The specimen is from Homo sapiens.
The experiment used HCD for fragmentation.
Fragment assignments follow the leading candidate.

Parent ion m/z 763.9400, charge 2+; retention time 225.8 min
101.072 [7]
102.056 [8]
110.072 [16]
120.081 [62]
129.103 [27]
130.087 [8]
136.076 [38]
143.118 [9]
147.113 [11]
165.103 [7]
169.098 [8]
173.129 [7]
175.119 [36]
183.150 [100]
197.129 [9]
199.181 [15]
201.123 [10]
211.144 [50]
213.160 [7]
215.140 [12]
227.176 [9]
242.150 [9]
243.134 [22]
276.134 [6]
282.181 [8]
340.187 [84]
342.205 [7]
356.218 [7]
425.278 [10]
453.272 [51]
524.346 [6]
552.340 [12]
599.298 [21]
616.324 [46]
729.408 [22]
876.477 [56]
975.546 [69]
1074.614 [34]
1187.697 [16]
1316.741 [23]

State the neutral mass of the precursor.
1525.865 Da, obtained as 2 × (m/z − 1.00728).

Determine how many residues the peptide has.
The peptide has 13 residues.

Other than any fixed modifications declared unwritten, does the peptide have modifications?
Yes - carbamidomethylation on C12.

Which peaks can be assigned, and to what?
175.119: y1
616.324: y5
729.408: y6
876.477: y7
975.546: y8
1074.614: y9
1187.697: y10
1316.741: y11
211.144: b2
340.187: b3
453.272: b4
552.340: b5
599.298: y5-NH3
183.150: a2
425.278: a4
524.346: a5
169.098: int. PA
213.160: int. LV
215.140: int. IE-CO
243.134: int. IE
282.181: int. LPA
342.205: int. ELV
356.218: int. IEL
102.056: E immonium
120.081: F immonium

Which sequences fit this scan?
PIELVVFLPALC[+57.0215]R (confidence 99%)

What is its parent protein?
Large ribosomal subunit protein eL8 (RPL7A, P62424), residues 163 to 175.

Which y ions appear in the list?
y1, y5, y6, y7, y8, y9, y10 and y11.

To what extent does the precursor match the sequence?
Computed m/z 763.9418, giving -2.4 ppm error.